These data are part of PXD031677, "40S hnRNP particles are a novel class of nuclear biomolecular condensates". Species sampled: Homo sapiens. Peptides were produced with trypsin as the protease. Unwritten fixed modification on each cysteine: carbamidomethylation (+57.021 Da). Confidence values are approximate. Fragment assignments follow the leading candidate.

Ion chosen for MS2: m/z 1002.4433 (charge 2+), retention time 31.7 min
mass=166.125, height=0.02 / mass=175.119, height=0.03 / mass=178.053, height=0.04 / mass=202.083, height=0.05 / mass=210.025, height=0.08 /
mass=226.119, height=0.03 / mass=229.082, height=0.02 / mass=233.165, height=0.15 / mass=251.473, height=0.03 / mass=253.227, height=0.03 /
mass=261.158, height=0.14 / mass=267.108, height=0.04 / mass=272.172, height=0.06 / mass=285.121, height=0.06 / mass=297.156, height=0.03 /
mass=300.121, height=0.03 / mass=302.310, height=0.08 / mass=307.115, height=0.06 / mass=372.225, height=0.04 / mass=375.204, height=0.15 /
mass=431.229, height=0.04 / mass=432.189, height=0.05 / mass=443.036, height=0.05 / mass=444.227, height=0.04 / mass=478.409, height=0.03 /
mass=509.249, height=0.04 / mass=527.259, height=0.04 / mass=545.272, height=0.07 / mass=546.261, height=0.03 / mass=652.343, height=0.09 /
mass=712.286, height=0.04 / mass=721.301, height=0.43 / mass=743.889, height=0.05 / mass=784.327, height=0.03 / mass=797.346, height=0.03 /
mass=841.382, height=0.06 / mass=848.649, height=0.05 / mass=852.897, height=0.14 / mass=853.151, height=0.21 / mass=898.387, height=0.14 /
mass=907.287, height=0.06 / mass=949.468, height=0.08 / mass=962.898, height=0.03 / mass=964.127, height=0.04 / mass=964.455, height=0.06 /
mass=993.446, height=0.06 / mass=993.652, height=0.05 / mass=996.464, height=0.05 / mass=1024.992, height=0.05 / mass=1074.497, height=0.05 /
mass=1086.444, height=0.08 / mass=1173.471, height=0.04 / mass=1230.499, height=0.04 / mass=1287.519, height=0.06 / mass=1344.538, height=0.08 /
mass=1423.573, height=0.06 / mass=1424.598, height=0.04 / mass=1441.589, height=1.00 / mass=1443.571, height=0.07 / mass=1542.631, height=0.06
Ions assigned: {"y1": 175.119, "y5": 509.249, "y8": 784.327, "y10": 898.387, "y12": 1086.444, "y13": 1173.471, "y14": 1230.499, "y15": 1287.519, "y16": 1344.538, "y17": 1441.589, "y17++": 721.301, "y18": 1542.631, "b2": 261.158, "b3": 375.204, "y17-H2O": 1423.573, "y17-H2O++": 712.286, "b4-H2O": 444.227, "b5-H2O": 545.272, "b5-NH3": 546.261, "a2": 233.165, "precursor-H2O++": 993.446, "internal NS": 202.083}
Proposed peptide: FLNSTPGGGSGMGGSGMGGYGR [0.99]
Modified residues: none; Calculated monoisotopic mass: 2002.8625 Da; Precursor mass error: +4.7 ppm; Bonds covered: 13 of 21; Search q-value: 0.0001; From protein: Heterogeneous nuclear ribonucleoprotein H3 (HNRNPH3, P31942); Precursor neutral mass: 2002.872 Da; Specificity: one end was not made by the enzyme; Residues the ladder does not order: F1-L2, G11-M12, S15-M17, G18-G21